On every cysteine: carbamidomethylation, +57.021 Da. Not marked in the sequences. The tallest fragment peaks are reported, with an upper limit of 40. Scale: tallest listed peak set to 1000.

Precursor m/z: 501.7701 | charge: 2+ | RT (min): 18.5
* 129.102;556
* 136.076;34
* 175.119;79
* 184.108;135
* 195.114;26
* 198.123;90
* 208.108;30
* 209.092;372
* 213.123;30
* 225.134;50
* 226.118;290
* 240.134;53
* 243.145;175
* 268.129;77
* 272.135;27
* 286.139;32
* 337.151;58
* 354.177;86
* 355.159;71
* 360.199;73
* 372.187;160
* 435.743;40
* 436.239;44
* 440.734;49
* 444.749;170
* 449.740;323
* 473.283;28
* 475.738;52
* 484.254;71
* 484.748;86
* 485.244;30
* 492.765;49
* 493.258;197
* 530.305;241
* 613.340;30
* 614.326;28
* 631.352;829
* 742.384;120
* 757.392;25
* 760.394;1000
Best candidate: NKETGLANR - very strong
Mods: none; Chemical formula: C40H71N15O15; Calculated mass: 1001.5254 Da; Precursor error: +0.2 ppm; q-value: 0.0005; Taxon: Dicentrarchus labrax; Precursor neutral mass: 1001.526 Da
Explained peaks: y1 175.119, b2-H2O 225.134, b2-NH3 226.118, b2 243.145, y2-NH3 272.135, b3-H2O 354.177, b3-NH3 355.159, y3 360.199, b3 372.187, y8-H2O++ 435.743, y8-NH3++ 436.239, y8++ 444.749, y4 473.283, prec-H2O++ 492.765, prec-NH3++ 493.258, y5 530.305, y6-H2O 613.340, y6-NH3 614.326, y6 631.352, y7-H2O 742.384, y7 760.394

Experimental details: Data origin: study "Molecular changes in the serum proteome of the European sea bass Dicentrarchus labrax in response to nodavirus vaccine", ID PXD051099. organism=Dicentrarchus labrax. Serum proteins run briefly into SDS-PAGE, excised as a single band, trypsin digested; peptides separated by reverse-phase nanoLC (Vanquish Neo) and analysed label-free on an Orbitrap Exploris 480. Experimental condition: material: blood serum. The protease here was trypsin. MS/MS acquired on Orbitrap Exploris 480.